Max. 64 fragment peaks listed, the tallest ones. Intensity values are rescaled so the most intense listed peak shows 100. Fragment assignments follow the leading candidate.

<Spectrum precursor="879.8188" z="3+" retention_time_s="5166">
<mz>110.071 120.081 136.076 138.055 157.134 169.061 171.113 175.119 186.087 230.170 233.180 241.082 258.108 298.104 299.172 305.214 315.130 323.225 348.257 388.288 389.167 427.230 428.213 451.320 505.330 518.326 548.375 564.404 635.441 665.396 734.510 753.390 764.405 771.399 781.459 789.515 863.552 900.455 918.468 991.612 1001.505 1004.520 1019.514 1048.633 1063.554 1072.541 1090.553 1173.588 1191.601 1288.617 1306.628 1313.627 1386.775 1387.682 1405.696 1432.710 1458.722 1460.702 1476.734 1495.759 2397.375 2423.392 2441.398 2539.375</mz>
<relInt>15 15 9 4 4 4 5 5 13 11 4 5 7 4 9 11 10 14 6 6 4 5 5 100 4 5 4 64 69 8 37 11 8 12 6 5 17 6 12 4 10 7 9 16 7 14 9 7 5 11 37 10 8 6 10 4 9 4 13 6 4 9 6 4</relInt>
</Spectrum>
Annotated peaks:
451.320,y1+ +K[+304.2071]
564.404,y2+ +I
635.441,y3+ +A
734.510,y4+ +V
863.552,y5+ +E
991.612,y6+ +Q
1048.633,y7+ +G
171.113,b2+ +IG
299.172,b3+ +Q
427.230,b5+ +GA
771.399,b9+
918.468,b10+ +F
1019.514,b11+ +T
1090.553,b12+ +A
1191.601,b13+ +T
1306.628,b14+ +D
1405.696,b15+ +V
1476.734,b16+ +A
753.390,b9-H2O+
900.455,b10-H2O+
1001.505,b11-H2O+
1072.541,b12-H2O+
1173.588,b13-H2O+
1288.617,b14-H2O+
1387.682,b15-H2O+
1458.722,b16-H2O+
186.087,GQ internal
258.108,QE internal
315.130,GQE internal
389.167,TATD internal
428.213,LGQE internal
120.081,imm. F
305.214,intact tag
Best match: IGQGASGTVFTATDVALGQEVAIK[+304.2071]
Match probability: 0.99
Mods: a TMTpro tag on K24
Molecular formula: C110[13C]7H194N28[15N]2O38
Precursor error: -0.0 ppm
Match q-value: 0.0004
Source protein: Serine/threonine-protein kinase PAK 2 (Pak2, Q64303)
Observed mass: 2636.435 Da
Order taken from the database: I1-G2, G4-A5, S6-V9

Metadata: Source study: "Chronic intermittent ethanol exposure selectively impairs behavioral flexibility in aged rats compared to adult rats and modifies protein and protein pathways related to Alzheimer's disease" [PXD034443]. Species: Rattus norvegicus. Experimental condition: material: hippocampus; time: young adult (8 weeks old at start); tmt mix: ethanol gavage and water gavage rats; fraction: 21. enzyme=trypsin. Measurements were performed with Q Exactive HF as the instrument.